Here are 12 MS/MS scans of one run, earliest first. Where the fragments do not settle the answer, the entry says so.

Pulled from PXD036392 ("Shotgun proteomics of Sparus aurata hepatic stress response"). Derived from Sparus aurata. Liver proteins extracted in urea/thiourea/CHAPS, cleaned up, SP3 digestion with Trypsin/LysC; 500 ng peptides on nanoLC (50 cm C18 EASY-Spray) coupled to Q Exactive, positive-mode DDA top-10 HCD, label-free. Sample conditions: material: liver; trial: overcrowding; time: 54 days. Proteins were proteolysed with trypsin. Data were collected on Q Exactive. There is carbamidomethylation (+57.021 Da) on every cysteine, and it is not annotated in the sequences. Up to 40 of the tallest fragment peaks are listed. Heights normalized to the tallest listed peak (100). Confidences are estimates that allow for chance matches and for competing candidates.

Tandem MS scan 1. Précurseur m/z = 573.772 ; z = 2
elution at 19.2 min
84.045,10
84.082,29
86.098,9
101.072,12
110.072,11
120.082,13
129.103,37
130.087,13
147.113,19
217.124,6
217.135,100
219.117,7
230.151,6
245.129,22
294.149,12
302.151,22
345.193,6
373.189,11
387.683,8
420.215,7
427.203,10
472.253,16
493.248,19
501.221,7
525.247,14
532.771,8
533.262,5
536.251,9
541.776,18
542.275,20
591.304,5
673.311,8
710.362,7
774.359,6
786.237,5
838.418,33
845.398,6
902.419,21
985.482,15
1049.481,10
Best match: PFGATHNQM[Oxidation]K (prob. 0.99)
Mods: oxidation on M9 | Elemental formula: C49H75N15O15S | Matched intensity: 90% | Backbone bonds with an ion: 8 of 9 | Residues whose order the peaks leave open: N7-Q8
Peak identities:
84.045,Imm-Q-NH3
84.082,Imm-K-NH3
101.072,Imm-Q
110.072,Imm-H
120.082,Imm-F
129.103,y1-H2O
130.087,y1-NH3
147.113,y1
217.135,a2
230.151,y2-CH4SO
245.129,b2
294.149,y2
302.151,b3
345.193,a4
373.189,b4
387.683,y6^2
427.203,b8^2
472.253,y4-CH4SO
493.248,y9-CH4SO^2
525.247,y9^2
536.251,y4
541.776,parent-CH4SO^2
542.275,parent-CH4SO^2 13C
673.311,y5
710.362,y6-CH4SO
774.359,y6
838.418,y8-CH4SO
845.398,y7
902.419,y8
985.482,y9-CH4SO
1049.481,y9

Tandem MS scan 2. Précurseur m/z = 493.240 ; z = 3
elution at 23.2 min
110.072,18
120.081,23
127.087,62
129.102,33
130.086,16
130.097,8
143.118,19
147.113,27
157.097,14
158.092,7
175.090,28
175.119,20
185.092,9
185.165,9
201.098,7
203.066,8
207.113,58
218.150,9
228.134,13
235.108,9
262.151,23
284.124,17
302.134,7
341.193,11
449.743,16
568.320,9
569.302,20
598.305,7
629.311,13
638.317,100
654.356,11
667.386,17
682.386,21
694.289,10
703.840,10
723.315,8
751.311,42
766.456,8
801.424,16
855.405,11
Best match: AMGTAREELQESR (prob. 0.90)
Mods: none | Elemental formula: C58H100N20O23S | Matched intensity: 26% | Backbone bonds with an ion: 4 of 12 | Residues whose order the peaks leave open: G3-E11
Peak identities:
158.092,y1-NH3
175.090,a2
175.119,y1
262.151,y2
629.311,y11-H2O^2
638.317,y11^2
703.840,y12^2
Probable co-eluting peptide: DSVIIDGHK/2 at m/z 492.26, with y1 147.113, b2 203.066, b3 302.134, y3 341.193, y5 569.302, y6 682.386

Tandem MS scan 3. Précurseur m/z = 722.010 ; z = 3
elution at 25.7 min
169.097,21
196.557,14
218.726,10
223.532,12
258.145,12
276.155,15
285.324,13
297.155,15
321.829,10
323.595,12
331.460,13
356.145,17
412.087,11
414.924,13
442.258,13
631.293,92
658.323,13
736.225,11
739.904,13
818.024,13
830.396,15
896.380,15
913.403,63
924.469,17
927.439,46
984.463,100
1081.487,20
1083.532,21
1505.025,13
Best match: DGKPEASNGGPAVGPAQPEEEK (prob. 0.90)
Mods: none | Elemental formula: C90H142N26O36 | Matched intensity: 69% | Backbone bonds with an ion: 7 of 21 | Residues whose order the peaks leave open: D1-G10, P11-A12, A16-Q17, P18-E20, E21-K22
Peak identities:
169.097,internal PA
258.145,y2-H2O
276.155,y2
297.155,internal PAQ
356.145,internal PEE
631.293,y5
830.396,y7
896.380,b10-NH3
913.403,b10
927.439,y8
984.463,y9
1081.487,b12
1083.532,y10

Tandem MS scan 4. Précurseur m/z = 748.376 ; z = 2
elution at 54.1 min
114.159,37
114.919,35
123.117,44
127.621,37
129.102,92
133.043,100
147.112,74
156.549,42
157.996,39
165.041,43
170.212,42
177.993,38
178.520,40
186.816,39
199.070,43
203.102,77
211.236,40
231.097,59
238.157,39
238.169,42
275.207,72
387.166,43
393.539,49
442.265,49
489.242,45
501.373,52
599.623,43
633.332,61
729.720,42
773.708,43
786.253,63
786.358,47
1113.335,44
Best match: TECENDFVLIKK (prob. 0.90)
Mods: only the fixed ones | Elemental formula: C65H106N16O22S | Matched intensity: 35% | Backbone bonds with an ion: 4 of 11 | Residues whose order the peaks leave open: T1-E2, C3-V8
Peak identities:
129.102,y1-H2O
133.043,Imm-C(cam)
147.112,y1
203.102,a2
231.097,b2
275.207,y2
501.373,y4
633.332,y10^2

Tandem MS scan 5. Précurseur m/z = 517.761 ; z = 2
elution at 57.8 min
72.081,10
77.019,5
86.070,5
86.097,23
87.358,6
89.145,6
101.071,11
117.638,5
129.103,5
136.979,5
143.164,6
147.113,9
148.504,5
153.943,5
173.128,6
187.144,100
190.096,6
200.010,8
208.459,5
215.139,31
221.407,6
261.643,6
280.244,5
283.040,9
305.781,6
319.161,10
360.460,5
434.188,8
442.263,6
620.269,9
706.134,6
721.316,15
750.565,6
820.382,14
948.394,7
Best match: TLVTWDGDK (prob. 0.99)
Mods: none | Elemental formula: C46H71N11O16 | Matched intensity: 61% | Backbone bonds with an ion: 6 of 8 | Residues whose order the peaks leave open: T1-L2, G7-D8
Peak identities:
72.081,Imm-V
86.097,Imm-L/I
129.103,y1-H2O
147.113,y1
187.144,a2
215.139,b2
319.161,y3
434.188,y4
620.269,y5
721.316,y6
820.382,y7

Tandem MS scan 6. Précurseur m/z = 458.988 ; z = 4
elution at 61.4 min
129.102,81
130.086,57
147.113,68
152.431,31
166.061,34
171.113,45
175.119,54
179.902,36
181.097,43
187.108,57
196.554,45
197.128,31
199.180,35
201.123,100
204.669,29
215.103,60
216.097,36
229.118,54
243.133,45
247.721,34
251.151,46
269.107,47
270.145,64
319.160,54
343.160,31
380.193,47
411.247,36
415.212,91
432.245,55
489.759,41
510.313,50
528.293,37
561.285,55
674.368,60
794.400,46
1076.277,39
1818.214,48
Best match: VDLTNNPTAIEHIHMK (prob. 0.90)
Mods: none | Elemental formula: C79H129N23O25S | Matched intensity: 36% | Backbone bonds with an ion: 6 of 15 | Residues whose order the peaks leave open: V1-D2, L3-T8, A9-I10, E11-H12, H14-M15
Peak identities:
129.102,y1-H2O
130.086,y1-NH3
147.113,y1
187.108,a2
215.103,b2
270.145,internal PTA
380.193,internal IEH
415.212,y3
489.759,y8^2
528.293,y4
794.400,y6

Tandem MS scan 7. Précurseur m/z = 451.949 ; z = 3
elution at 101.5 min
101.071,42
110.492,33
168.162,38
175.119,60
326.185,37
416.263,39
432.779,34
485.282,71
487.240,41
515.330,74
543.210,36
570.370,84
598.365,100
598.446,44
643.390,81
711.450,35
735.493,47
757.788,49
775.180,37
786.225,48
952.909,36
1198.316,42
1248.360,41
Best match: RGLASLLQVQLR (prob. 0.99)
Mods: none | Elemental formula: C59H108N20O16 | Matched intensity: 51% | Backbone bonds with an ion: 6 of 11 | Residues whose order the peaks leave open: R1-S5, Q10-L11
Peak identities:
101.071,Imm-Q
175.119,y1
416.263,y3
485.282,b5
515.330,y4
570.370,a6
598.365,b6
643.390,y5
711.450,b7

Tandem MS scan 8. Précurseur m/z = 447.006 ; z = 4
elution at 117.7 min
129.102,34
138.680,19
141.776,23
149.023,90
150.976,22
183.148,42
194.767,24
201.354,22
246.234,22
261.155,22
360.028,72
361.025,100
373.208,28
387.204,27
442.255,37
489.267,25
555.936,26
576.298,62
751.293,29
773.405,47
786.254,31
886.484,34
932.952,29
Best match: TGGLGHIHIPLLSDLNK (prob. 0.90)
Mods: none | Elemental formula: C80H133N23O23 | Matched intensity: 29% | Backbone bonds with an ion: 5 of 16 | Residues whose order the peaks leave open: T1-H8, P10-L12, D14-L15, N16-K17
Peak identities:
129.102,y1-H2O
261.155,y2
387.204,b8^2
489.267,y4
576.298,y5
773.405,b8
886.484,b9

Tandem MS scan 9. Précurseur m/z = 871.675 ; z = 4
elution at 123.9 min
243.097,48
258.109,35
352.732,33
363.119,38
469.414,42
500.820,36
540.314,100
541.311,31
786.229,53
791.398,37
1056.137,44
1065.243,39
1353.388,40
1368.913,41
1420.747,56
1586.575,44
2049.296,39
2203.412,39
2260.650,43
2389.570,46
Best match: [Acetyl]-AEQEPTPEQLAEIAAANEESTTSVNYKPPAQK (prob. 0.60) or something else (prob. 0.40)
Peak identities:
243.097,b2
540.314,y5
1420.747,y13

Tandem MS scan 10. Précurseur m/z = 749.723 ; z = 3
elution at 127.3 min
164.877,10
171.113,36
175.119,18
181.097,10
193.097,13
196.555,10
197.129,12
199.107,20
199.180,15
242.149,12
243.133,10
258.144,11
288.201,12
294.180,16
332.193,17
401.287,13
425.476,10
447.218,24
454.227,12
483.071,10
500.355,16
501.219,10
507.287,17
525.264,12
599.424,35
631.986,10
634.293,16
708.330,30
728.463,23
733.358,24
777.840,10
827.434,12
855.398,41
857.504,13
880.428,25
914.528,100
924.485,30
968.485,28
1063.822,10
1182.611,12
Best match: APLQDYSSVDSGLGEEVVILR (prob. 0.90)
Mods: none | Elemental formula: C98H159N25O35 | Matched intensity: 35% | Backbone bonds with an ion: 9 of 20 | Residues whose order the peaks leave open: A1-D5, Y6-L13
Peak identities:
175.119,y1
258.144,internal SGL
288.201,y2
401.287,y3
454.227,internal PLQD
500.355,y4
525.264,b5
599.424,y5
728.463,y6
857.504,y7
914.528,y8

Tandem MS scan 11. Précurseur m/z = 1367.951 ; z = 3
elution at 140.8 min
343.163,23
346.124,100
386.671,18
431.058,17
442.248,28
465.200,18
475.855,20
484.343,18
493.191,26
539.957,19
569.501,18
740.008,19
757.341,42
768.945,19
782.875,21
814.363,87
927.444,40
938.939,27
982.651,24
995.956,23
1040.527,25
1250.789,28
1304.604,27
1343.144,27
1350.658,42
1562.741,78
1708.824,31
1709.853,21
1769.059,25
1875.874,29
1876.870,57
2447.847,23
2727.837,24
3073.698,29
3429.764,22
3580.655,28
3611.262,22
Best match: TEDFPSGSGGSNSATVYNIDINPESPDFYLIGHCIDGR (prob. 0.90)
Mods: only the fixed ones | Elemental formula: C177H261N47O64S | Matched intensity: 52% | Backbone bonds with an ion: 10 of 37 | Residues whose order the peaks leave open: T1-D3, P5-V16, Y17-N22, P23-S25, P26-D27, F28-Y29, H33-R38
Peak identities:
343.163,internal NID
346.124,b3
465.200,a4
493.191,b4
757.341,y6
814.363,y7
927.444,y8
1040.527,y9
1304.604,y22^2
1350.658,y11
1562.741,y13
1875.874,y16
1876.870,y16 13C

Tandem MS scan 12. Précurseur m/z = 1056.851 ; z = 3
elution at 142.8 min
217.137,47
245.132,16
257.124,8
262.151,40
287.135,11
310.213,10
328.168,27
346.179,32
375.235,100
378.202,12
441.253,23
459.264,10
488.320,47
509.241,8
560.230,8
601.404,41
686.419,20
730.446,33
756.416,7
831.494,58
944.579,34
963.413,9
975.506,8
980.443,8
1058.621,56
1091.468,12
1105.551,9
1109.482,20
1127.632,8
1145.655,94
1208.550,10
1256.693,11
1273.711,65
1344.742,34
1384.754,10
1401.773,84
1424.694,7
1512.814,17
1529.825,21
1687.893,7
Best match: MITLYDNEEVGSESAQGAQSNLTELILSR (prob. 0.99)
Mods: none | Elemental formula: C133H218N36O51S | Matched intensity: 94% | Backbone bonds with an ion: 20 of 28 | Residues whose order the peaks leave open: M1-I2, Y5-E8, G11-E13, S14-A15, S28-R29
Peak identities:
217.137,a2
245.132,b2
257.124,internal AQG
262.151,y2
287.135,internal SAQ
328.168,b3-H2O
346.179,b3
375.235,y3
378.202,internal TLY
441.253,b4-H2O
459.264,b4
488.320,y4
601.404,y5
730.446,y6
756.416,y14-H2O^2
831.494,y7
944.579,y8
963.413,b8-NH3
980.443,b8
1058.621,y9
1091.468,b9-H2O
1109.482,b9
1127.632,y10-H2O
1145.655,y10
1208.550,b10
1256.693,y11-NH3
1273.711,y11
1344.742,y12
1384.754,y13-NH3
1401.773,y13
1512.814,y14-NH3
1529.825,y14
1687.893,y16